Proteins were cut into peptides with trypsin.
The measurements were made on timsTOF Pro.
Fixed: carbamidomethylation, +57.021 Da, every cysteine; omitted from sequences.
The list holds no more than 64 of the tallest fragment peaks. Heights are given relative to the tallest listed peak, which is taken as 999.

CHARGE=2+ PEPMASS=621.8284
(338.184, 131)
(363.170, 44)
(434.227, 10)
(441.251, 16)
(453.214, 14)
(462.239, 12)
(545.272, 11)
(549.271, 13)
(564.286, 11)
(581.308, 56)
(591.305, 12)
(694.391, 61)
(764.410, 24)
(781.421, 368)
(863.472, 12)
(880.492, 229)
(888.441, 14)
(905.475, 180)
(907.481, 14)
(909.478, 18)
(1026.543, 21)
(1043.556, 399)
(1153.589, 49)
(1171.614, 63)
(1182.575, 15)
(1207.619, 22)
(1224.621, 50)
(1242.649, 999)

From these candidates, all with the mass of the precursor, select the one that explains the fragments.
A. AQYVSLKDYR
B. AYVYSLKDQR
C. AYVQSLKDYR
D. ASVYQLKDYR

A fits best.

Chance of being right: 99%
Assignments: 338.184: y2; 363.170: b3; 453.214: y3; 462.239: b4; 549.271: b5; 564.286: y4-NH3; 581.308: y4; 694.391: y5; 781.421: y6; 863.472: y7-NH3; 880.492: y7; 888.441: b8-NH3; 905.475: b8; 1026.543: y8-NH3; 1043.556: y8; 1171.614: y9; 1242.649: p